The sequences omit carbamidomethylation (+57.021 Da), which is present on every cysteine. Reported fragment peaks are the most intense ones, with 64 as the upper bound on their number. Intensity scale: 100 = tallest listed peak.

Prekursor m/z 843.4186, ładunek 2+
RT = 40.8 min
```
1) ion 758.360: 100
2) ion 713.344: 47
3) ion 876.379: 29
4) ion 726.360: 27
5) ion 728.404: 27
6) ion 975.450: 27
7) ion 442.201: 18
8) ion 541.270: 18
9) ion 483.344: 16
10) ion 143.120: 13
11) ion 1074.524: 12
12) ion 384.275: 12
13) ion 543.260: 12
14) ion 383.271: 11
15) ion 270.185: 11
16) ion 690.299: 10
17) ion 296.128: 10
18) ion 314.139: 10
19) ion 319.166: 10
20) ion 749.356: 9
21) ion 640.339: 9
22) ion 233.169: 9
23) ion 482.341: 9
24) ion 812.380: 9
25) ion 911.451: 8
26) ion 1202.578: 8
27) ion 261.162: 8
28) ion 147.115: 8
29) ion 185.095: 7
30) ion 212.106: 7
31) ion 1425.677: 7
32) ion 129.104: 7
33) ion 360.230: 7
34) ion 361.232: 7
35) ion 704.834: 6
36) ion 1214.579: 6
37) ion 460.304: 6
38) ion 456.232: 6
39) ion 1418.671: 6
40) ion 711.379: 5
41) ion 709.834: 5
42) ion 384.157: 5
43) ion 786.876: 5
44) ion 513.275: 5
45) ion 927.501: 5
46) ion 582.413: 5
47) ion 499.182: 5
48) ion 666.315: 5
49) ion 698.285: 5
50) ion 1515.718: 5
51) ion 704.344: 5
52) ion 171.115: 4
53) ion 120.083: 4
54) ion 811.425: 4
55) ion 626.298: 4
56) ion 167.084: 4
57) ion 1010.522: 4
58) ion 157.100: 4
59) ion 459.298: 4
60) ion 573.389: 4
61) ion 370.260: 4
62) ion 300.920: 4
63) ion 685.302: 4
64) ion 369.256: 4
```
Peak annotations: 147.115 y1; 319.166 y3; 456.232 y4; 543.260 y5; 690.299 y6; 876.379 y7; 975.450 y8; 1074.524 y9; 1202.578 y10; 666.315 y11^2; 1418.671 y12; 709.834 y12^2; 1515.718 y13; 758.360 y13^2; 171.115 b2; 711.379 b7; 129.104 y1-H2O; 626.298 y6-CH4SO; 812.380 y7-CH4SO; 911.451 y8-CH4SO; 1010.522 y9-CH4SO; 726.360 y13-CH4SO^2; 749.356 y13-H2O^2; 143.120 a2; 296.128 internal PSE-H2O; 314.139 internal PSE; 442.201 internal PSEQ; 541.270 internal PSEQV; 640.339 internal PSEQVV
Candidate sequences:
- GLPSEQVVWM(+15.99)SHGDK, 90%
Calculated mass: 1684.7879 Da
Matched intensity: 59%
Bonds covered: 12 of 14
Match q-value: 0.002
Source protein: GMP synthase [glutamine-hydrolyzing] (guaA, A0A1D2LS55)
Taxon: Brochothrix thermosphacta
Observed mass: 1684.823 Da
Stretches of unproven order: G1-L2, G13-D14

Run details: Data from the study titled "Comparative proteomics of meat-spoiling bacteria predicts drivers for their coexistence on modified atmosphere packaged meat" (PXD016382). Conditions of this sample: material: bacterial cells; medium: meat simulation medium; time: exponential growth phase. The peptides come from proteins digested with trypsin. The measurements used Q Exactive HF-X as the mass spectrometer and HCD for fragmentation.